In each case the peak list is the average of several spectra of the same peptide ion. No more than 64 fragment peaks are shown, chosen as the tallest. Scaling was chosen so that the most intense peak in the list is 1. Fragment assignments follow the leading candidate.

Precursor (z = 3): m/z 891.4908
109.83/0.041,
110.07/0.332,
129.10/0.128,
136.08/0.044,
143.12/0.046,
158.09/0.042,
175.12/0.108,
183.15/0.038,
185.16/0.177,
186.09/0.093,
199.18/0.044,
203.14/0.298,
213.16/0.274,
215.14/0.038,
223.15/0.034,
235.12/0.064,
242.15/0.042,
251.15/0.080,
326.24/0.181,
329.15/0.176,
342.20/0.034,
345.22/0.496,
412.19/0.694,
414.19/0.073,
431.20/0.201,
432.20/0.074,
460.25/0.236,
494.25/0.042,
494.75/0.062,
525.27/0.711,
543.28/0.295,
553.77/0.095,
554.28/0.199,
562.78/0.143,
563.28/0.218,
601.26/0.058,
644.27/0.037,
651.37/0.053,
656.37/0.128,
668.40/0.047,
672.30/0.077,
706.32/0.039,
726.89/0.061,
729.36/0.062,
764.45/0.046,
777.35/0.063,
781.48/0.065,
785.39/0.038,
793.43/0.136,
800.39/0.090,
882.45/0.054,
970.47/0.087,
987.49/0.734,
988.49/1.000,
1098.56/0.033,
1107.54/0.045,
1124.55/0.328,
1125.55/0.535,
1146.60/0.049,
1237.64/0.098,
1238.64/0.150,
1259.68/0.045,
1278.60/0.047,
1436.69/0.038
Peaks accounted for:
m/z 203.14: y2
m/z 213.16: b2
m/z 326.24: b3
m/z 668.40: b6
m/z 781.48: b7
m/z 1146.60: b10
m/z 1259.68: b11
m/z 651.37: b6-NH3
m/z 764.45: b7-NH3
m/z 185.16: a2
m/z 136.08: Y immonium
Top candidate: VLLLDNLSDYIKPGMSVEAIQGIIA (confidence 90%)
Molecular formula: C121H202N28O37S
Calculated monoisotopic mass: 2671.4506 Da
Matched intensity: 13%
Backbone bonds with an ion: 7 of 24
Source protein: Pole-localizer protein TmaR (tmaR, P0A8M6)
Location: 42-66
Order not fixed by the main ion series: V1-L2, L4-N6, S8-Y10, K12-I23, I24-A25

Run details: The sample was prepared from Escherichia coli. Frag. method: HCD.